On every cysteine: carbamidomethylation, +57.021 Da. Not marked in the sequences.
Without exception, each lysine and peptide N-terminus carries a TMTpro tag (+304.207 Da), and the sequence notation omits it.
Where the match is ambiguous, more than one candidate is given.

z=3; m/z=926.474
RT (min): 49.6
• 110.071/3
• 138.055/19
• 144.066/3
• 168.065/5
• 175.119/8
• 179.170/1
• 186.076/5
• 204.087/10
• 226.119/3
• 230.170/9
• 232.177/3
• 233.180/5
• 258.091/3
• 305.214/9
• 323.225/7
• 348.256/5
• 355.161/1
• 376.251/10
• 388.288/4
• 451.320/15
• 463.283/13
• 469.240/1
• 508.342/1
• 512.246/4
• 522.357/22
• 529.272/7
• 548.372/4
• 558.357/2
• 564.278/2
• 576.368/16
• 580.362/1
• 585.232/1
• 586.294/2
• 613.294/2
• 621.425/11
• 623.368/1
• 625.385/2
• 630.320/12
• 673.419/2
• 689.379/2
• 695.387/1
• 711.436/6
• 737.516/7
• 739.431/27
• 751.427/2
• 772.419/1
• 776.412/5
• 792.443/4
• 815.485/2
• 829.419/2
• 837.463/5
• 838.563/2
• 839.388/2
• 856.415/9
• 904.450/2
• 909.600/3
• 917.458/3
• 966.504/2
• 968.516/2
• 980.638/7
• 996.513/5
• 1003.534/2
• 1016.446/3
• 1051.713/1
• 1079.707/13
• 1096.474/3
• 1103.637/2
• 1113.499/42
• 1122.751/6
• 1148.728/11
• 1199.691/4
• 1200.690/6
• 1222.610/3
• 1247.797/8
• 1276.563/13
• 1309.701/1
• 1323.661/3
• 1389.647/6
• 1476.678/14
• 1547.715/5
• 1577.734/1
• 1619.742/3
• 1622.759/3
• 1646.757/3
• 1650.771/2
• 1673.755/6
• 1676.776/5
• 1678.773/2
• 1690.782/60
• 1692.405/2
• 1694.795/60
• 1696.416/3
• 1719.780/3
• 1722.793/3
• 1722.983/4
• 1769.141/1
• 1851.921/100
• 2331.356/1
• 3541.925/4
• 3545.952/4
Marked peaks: 451.320: y_1 +K, 508.342: y_2 +G, 623.368: y_3 +D, 751.427: y_4 +Q, 1103.637: y_8, 1200.690: y_9 +P, 376.251: b_1 +A, 463.283: b_2 +S, 689.379: b_4 +PE, 776.412: b_5 +S, 1577.734: b_13, 348.256: a_1, 305.214: cleaved tag
Ranked matches:
- ASPESPSEDSSAQPPAAIQDGK (0.90)
Modifications: only the fixed ones | Theoretical neutral mass: 2776.4012 Da | Matched intensity: 10% | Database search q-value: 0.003

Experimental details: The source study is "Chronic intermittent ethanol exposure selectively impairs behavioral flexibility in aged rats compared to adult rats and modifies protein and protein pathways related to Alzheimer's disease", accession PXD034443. Sampled organism(s): Rattus norvegicus. The sample: material: hippocampus; time: aged (70 weeks old at start); tmt mix: ethanol gavage and water gavage rats; fraction: 12. enzyme=trypsin. The mass spectrometer was Q Exactive HF.